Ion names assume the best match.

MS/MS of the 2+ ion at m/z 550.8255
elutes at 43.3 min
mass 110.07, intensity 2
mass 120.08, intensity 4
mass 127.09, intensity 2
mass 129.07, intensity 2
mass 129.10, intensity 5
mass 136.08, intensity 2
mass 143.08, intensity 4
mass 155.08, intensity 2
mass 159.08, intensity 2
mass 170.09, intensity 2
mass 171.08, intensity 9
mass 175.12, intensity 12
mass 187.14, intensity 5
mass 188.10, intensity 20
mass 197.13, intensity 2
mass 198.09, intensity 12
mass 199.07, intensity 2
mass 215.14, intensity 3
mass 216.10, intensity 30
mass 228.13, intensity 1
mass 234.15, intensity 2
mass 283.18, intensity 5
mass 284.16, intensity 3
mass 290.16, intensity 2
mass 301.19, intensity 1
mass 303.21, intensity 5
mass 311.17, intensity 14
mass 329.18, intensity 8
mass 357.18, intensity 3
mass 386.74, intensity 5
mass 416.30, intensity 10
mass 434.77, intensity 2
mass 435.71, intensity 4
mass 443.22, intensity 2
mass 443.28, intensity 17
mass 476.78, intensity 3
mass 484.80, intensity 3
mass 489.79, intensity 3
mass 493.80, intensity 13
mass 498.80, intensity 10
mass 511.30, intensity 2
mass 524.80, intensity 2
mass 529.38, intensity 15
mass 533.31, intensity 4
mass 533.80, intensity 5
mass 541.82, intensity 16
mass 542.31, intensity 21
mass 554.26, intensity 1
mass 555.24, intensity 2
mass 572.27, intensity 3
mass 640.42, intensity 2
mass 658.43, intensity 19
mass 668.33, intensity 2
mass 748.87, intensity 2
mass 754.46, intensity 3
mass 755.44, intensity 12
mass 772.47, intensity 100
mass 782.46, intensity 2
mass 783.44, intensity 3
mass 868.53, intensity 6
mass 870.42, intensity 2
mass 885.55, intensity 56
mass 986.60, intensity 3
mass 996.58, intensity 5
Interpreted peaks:
ion	m/z
y1	175.12
y2	303.21
y3	416.30
y4	529.38
y5	658.43
y6	772.47
y6 2+	386.74
y7	885.55
y7 2+	443.28
y8	986.60
y8 2+	493.80
b2	216.10
b3	329.18
b4	443.22
b5	572.27
y5-H2O	640.42
y6-H2O	754.46
y6-NH3	755.44
y7-NH3	868.53
y7-NH3 2+	434.77
y8-H2O 2+	484.80
b2-H2O	198.09
b2-NH3	199.07
b3-H2O	311.17
b5-H2O	554.26
b5-NH3	555.24
b6-NH3	668.33
a2	188.10
a3	301.19
precursor-H2O 2+	541.82
precursor-NH3 2+	542.31
int(TI-CO)	187.14
int(TI-H2O)	197.13
int(TI)	215.14
int(IN)	228.13
int(INE)	357.18
Peptide call: NTINEIIKR - 99%
Modified residues: none | Chemical formula: C47H85N15O15 | Calculated monoisotopic mass: 1099.6350 Da | Mass error: +1.4 ppm | Share of listed intensity explained: 82% | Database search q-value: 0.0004 | Observed mass: 1099.636 Da | Stretches of unproven order: none

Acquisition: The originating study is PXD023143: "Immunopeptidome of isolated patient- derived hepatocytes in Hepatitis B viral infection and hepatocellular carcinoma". Taxonomy: Homo sapiens. The sample: extract: HLA-I bound peptides (immunoprecipitation). Which protease was used? None; the peptides were measured undigested. Run on Orbitrap Fusion Lumos, fragmented with HCD.